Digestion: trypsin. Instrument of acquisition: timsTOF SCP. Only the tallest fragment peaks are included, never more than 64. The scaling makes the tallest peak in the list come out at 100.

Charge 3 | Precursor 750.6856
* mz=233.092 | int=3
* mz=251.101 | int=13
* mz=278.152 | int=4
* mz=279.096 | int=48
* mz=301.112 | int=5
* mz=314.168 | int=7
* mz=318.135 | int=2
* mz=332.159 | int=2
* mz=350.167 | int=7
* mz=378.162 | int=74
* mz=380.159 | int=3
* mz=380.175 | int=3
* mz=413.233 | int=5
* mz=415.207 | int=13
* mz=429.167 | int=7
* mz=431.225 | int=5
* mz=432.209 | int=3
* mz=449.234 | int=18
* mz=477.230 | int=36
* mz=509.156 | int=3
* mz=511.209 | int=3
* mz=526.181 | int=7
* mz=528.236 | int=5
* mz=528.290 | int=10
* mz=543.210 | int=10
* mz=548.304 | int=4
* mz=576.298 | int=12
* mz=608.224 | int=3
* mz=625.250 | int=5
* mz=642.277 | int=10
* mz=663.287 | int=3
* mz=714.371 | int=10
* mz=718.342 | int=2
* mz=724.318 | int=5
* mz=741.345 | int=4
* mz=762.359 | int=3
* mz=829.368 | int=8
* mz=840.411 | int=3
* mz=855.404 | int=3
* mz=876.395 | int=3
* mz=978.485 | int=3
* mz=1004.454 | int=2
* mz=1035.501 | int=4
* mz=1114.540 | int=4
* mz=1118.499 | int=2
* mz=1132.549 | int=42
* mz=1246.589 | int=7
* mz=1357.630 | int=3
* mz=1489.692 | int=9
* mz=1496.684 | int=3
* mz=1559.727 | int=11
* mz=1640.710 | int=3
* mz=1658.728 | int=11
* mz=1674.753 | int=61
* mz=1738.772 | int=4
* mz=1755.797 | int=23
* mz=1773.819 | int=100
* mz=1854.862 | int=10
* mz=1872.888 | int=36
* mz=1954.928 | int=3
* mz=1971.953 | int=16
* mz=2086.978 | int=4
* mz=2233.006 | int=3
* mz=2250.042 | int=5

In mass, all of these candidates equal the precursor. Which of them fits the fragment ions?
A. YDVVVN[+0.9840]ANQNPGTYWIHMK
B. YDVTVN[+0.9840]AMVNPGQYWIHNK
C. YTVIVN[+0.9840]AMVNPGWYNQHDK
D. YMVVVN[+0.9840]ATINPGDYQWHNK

Choice A, YDVVVN[+0.9840]ANQNPGTYWIHMK. Matching the b and y ions to the spectrum gives 22 for A, 5 for B, 5 for C and 3 for D.

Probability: 95%
Ion assignments: y2 = 278.152 | y3 = 415.207 | y4 = 528.290 | y5 = 714.371 | y7 = 978.485 | y8 = 1035.501 | y9 = 1132.549 | y10 = 1246.589 | y13 = 1559.727 | y14 = 1674.753 | y15 = 1773.819 | y16 = 1872.888 | y17 = 1971.953 | y18 = 2086.978 | b2 = 279.096 | b3 = 378.162 | b4 = 477.230 | b5 = 576.298 | b7 = 762.359 | b8 = 876.395 | b9 = 1004.454 | b10 = 1118.499 | y9-H2O = 1114.540 | y11-NH3 = 1357.630 | y14-NH3++ = 829.368 | y15-H2O = 1755.797 | y16-H2O = 1854.862 | y17-NH3 = 1954.928 | a2 = 251.101 | a3 = 350.167 | a4 = 449.234 | a5 = 548.304 | parent = 2250.042 | internal-N[+0.9840]AN = 301.112 | internal-DVV = 314.168 | internal-DVVV = 413.233 | internal-N[+0.9840]ANQ = 429.167